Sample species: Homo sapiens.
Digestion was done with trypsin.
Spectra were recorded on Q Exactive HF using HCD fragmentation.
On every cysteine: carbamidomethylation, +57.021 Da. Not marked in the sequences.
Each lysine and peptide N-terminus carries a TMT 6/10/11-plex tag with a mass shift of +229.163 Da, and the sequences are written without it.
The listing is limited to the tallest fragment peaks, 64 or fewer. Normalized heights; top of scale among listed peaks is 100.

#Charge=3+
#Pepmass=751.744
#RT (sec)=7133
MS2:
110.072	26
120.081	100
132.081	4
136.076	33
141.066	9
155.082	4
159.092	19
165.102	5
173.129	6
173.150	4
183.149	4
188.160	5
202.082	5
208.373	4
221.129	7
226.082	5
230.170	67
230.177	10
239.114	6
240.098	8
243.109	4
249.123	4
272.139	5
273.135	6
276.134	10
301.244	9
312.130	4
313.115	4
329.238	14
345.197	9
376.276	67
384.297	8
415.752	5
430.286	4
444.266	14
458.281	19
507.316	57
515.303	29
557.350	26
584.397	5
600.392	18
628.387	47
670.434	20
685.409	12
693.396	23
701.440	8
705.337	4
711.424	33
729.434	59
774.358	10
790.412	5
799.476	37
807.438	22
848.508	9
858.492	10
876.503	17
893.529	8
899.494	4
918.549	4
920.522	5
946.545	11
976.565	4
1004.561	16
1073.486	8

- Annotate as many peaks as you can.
  376.276 y1, 507.316 y2, 693.396 y3, 807.438 y4, 920.522 y5, 329.238 b1, 458.281 b2, 515.303 b3, 628.387 b4, 729.434 b5, 876.503 b6, 1004.561 b7, 790.412 y4-17, 711.424 b5-18, 858.492 b6-18, 301.244 a1, 430.286 a2, 600.392 a4, 701.440 a5, 848.508 a6, 976.565 a7, 202.082 int NS, 221.129 int TF-28, 243.109 int QN, 249.123 int TF, 276.134 int FQ, 120.081 F immonium, 159.092 W immonium, 230.170 tag ion

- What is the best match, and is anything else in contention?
  1. VEGLTFQQNSLNWMK: 99%